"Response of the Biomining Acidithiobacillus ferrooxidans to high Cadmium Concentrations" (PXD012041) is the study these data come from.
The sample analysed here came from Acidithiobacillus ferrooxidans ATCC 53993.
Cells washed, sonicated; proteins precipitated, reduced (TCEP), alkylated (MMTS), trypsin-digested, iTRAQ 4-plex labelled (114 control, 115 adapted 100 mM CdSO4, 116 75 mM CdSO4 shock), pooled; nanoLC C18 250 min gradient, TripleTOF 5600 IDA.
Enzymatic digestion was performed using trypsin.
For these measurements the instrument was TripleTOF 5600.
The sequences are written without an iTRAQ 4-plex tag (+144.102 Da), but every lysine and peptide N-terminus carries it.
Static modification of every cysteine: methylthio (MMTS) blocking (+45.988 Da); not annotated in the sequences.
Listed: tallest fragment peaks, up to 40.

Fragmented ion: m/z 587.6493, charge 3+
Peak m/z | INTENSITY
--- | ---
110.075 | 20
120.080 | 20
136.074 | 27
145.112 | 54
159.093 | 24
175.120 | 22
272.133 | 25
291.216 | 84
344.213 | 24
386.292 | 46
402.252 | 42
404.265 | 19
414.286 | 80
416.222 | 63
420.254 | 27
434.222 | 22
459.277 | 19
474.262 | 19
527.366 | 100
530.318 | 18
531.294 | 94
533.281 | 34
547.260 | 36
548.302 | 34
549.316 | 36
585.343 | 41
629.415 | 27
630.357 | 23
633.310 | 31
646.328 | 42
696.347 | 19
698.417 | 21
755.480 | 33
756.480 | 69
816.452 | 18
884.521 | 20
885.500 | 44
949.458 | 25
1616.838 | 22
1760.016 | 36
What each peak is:
* 175.120 = y1
* 402.252 = y3
* 416.222 = b3
* 547.260 = b4
* 630.357 = y5
* 646.328 = b5
ID: VGDMVVASIDEVARR - very strong
Monoisotopic mass: 1759.9373 Da
Error: -6.3 ppm
Bonds covered: 6 of 14
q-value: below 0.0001
Protein match: Alanine--tRNA ligase (alaS, A0A2W1KHL8)
Position in protein: 545-559
Organism: Acidithiobacillus ferrooxidans
Measured neutral mass: 1759.926 Da
Order taken from the database: V1-D3, V6-D10, E11-V12, A13-R14